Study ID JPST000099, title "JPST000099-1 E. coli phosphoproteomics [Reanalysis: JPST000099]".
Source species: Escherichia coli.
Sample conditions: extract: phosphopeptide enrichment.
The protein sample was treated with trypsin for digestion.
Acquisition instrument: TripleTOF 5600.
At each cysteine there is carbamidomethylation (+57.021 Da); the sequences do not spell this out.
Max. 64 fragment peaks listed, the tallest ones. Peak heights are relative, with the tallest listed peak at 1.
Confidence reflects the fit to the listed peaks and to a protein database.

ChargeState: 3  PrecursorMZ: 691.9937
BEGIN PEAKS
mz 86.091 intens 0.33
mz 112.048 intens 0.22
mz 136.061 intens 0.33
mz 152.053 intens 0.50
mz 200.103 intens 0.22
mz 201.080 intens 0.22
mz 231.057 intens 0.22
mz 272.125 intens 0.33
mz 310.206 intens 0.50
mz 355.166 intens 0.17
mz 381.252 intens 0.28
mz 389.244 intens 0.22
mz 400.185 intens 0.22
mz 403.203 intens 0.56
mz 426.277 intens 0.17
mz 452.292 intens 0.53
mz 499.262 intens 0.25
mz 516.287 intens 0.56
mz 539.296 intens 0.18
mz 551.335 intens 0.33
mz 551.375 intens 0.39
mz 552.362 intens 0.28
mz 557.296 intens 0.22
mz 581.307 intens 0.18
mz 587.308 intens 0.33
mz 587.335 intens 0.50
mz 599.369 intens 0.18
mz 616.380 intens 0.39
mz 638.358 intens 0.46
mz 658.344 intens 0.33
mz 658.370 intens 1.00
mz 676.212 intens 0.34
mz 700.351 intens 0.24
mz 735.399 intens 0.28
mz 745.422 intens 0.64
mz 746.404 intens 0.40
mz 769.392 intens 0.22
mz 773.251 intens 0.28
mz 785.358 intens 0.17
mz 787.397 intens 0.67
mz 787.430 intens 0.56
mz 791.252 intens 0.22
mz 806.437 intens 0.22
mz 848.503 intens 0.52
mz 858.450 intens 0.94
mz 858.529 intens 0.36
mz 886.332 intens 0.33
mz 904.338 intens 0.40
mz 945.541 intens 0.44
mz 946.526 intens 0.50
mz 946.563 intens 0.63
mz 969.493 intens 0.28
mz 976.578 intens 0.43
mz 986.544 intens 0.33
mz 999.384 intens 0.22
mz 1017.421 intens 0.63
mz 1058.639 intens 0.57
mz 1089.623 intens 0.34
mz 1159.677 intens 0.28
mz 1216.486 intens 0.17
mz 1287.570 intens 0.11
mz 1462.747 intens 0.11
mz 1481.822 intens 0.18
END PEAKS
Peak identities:
403.203 y3 +NNR
516.287 y4 +L
587.335 y5 +A
658.370 y6 +A
787.397 y7 +E
858.450 y8 +A
231.057 b2 +DD
676.212 b6
791.252 b7 +D
904.338 b8 +L
1017.421 b9 +L
1287.570 b12 +AQA
499.262 y4-NH3
769.392 y7-H2O
969.493 y9-NH3
773.251 b7-H2O
886.332 b8-H2O
272.125 int. AEA
400.185 int. AQAE
Plausible peptides:
#1 DDSN[Deamidated]GWDLLAQAEAALNNR (prob. 90%)
Chemical formula: C86H132N26O34
Monoisotopic mass: 2072.9399 Da
Explained intensity: 36%
Species: Escherichia coli
Measured neutral mass: 2072.959 Da
Order not fixed by the main ion series: S3-W6, A10-Q11, N17-R19